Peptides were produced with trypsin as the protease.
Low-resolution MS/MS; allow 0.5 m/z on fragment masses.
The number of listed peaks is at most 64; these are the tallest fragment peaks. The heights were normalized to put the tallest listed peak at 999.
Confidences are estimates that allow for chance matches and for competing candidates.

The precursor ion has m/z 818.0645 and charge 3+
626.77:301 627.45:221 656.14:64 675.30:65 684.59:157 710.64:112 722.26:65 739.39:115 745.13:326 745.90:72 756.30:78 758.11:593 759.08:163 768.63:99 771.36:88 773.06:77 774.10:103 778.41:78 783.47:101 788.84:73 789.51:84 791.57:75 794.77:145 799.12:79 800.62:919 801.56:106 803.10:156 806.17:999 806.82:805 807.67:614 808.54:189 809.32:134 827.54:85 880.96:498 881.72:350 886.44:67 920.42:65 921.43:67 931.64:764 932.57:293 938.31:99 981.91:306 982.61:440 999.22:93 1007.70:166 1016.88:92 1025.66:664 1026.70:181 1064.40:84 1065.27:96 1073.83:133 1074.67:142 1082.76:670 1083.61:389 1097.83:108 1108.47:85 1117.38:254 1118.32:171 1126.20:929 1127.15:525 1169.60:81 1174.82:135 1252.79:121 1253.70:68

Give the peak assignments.
| m/z | ion |
|---|---|
| 1126.20 | y21^2+ |
| 931.64 | y17^2+ |
| 1082.76 | y20^2+ |
| 1025.66 | y19^2+ |
| 758.11 | y14^2+ |
| 880.96 | y16^2+ |
| 981.91 | y18^2+ |
| 626.77 | y12^2+ |
| 684.59 | y13^2+ |
| 1252.79 | y12 |
| 938.31 | b9 |
| 827.54 | y8 |
| 1169.60 | y22^2+ |
| 1253.70 | y12 M+1 |
| 921.43 | b9-NH3 |
| 722.26 | y20^3+ |
| 920.42 | b9-H2O |

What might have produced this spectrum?
NSSNSTTFVFDPTNINSGTHAIK
Posterior probability: 99%

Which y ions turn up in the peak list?
y8, y12, y13, y14, y16, y17, y18, y19, y20, y21 and y22.

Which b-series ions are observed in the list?
b9.

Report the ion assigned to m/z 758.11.
Identity of m/z 758.11: y14^2+ - the last 14 residues (FDPTNINSGTHAIK), charge 2+.